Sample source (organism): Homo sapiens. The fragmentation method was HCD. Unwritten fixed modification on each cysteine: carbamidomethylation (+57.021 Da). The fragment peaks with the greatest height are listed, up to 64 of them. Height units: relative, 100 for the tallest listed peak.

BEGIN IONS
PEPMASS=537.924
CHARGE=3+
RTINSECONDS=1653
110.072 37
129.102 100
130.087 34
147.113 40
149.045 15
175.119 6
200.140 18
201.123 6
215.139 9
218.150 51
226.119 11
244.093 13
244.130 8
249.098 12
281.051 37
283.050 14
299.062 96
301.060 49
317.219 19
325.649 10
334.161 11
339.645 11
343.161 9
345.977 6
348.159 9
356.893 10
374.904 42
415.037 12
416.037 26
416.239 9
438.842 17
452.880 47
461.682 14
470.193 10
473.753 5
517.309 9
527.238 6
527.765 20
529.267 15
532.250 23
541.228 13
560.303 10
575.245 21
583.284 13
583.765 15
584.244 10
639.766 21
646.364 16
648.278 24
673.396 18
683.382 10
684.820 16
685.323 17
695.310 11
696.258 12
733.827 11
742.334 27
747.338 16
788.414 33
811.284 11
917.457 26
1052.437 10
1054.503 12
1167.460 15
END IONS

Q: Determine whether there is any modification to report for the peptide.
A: No modifications to list.

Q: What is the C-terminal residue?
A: Lysine, K.

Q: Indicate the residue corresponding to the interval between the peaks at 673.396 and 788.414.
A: A difference of 115.018 is observed; it matches aspartate (D), residue mass 115.027.

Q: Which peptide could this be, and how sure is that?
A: KDGEQHEDLNEVAK (firm)

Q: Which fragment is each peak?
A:
y1-H2O 129.102
y2 218.150
y1 147.113
imm. H 110.072
y1-NH3 130.087
y7 788.414
y13 2+ 742.334
y8 917.457
b11 2+ 648.278
p-NH3 3+ 532.250
b10-NH3 2+ 575.245
b11-NH3 2+ 639.766
y9 2+ 527.765
y3 317.219
y2-H2O 200.140
y6 673.396
y12 2+ 13C 685.323
y12 2+ 684.820
b8-NH3 2+ 461.682
b5-NH3 541.228
y10-NH3 2+ 583.284
internal-NE 244.093
b2-H2O 226.119
b6 695.310
b6-NH3 2+ 339.645
y13-NH3 2+ 733.827
b8 2+ 470.193
y5 560.303
b6 2+ 348.159
internal-DLN 343.161
b2 244.130
y2-NH3 201.123

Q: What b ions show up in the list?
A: b2, b6, b8 and b11.

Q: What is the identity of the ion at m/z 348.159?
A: The m/z 348.159 peak is b6 2+, meaning the first 6 residues (KDGEQH), charge 2+.